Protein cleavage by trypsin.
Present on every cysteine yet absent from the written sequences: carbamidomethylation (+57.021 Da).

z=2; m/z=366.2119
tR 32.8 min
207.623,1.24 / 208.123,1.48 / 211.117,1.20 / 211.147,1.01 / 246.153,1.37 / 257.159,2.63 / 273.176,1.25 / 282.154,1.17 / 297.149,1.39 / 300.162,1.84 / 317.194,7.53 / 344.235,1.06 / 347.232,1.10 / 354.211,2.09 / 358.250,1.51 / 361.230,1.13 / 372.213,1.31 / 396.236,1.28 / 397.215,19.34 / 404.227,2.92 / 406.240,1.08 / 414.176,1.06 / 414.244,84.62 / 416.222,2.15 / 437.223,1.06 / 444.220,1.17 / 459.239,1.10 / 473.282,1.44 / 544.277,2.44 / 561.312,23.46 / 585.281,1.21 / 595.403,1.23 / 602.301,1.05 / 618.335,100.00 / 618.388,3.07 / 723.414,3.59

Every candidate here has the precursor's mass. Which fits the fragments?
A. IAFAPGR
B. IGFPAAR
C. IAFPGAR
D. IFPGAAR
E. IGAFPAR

Selected: B, IGFPAAR.

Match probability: 0.99
Assigned peaks: 618.335 y6 | 414.244 y4 | 561.312 y5 | 397.215 y4-NH3 | 317.194 y3 | 300.162 y3-NH3 | 246.153 y2 | 396.236 y4-H2O | 207.623 y4^2